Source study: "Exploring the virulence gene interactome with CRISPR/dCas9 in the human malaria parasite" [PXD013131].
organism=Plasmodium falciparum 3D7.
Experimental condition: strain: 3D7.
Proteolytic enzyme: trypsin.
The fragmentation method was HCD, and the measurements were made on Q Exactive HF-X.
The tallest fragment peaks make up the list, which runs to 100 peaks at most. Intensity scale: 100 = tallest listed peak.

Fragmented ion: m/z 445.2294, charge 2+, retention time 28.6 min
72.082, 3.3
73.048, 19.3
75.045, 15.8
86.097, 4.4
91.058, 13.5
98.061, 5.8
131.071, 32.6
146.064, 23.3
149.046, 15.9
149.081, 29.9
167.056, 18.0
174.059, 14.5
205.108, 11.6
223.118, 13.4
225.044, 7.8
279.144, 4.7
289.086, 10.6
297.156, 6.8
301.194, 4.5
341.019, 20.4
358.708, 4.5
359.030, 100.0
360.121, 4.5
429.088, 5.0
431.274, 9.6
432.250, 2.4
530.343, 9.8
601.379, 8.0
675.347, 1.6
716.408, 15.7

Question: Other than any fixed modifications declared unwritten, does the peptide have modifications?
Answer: Yes, this peptide has acetylation on the N-terminus.

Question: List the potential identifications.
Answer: (+42.01)-MDAVQKR, probable, 90%

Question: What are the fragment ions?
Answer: 72.082 V immonium | 146.064 a1 | 174.059 b1 | 289.086 b2 | 301.194 y5^2+ | 358.708 y6^2+ | 360.121 b3 | 431.274 y3 | 530.343 y4 | 601.379 y5 | 716.408 y6